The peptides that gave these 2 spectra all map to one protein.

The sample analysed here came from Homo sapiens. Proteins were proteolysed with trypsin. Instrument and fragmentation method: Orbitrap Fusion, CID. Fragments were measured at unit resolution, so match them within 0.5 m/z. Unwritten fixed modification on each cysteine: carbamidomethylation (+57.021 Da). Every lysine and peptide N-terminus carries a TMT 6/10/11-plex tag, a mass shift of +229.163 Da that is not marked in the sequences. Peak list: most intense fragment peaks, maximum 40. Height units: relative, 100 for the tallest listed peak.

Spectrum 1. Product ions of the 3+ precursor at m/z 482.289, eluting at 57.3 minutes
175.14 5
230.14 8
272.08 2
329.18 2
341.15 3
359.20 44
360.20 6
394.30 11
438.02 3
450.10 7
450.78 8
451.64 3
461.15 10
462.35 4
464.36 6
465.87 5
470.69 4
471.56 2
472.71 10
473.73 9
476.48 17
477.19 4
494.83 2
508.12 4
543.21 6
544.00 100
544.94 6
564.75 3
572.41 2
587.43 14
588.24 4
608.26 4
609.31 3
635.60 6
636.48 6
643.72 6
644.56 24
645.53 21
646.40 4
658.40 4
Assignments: 175.14 (y(1)); 359.20 (y(3)); 658.40 (y(6)); 394.30 (b(3)++); 544.00 (b(6)++); 587.43 (b(7)++); 341.15 (y(3)-H2O); 476.48 (p-H2O+++); 360.20 (y(3) isotope)
Top candidate: SIKPSDSPR
ID confidence: high

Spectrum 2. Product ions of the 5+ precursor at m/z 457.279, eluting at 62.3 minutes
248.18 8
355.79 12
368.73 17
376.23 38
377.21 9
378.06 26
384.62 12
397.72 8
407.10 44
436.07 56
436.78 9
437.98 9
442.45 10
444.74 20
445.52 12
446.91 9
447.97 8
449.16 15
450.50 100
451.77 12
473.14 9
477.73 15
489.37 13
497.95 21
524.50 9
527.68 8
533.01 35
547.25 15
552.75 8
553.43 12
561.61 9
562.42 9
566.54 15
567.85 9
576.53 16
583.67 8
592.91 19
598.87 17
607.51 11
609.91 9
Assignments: 376.23 (y(1)); 489.37 (y(2)); 533.01 (y(7)++); 576.53 (y(8)++); 497.95 (b(6)++); 566.54 (b(7)++); 609.91 (b(8)++); 407.10 (b(8)+++); 377.21 (y(1) isotope)
Top candidate: VKPPGGHSPQVNHLK
ID confidence: fairly high

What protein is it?
Zinc finger protein 592 (ZNF592, Q92610).

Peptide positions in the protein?
SIKPSDSPR (342-350), VKPPGGHSPQVNHLK (1082-1096).

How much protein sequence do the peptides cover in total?
That is 24 of 1267 residues, so 2%.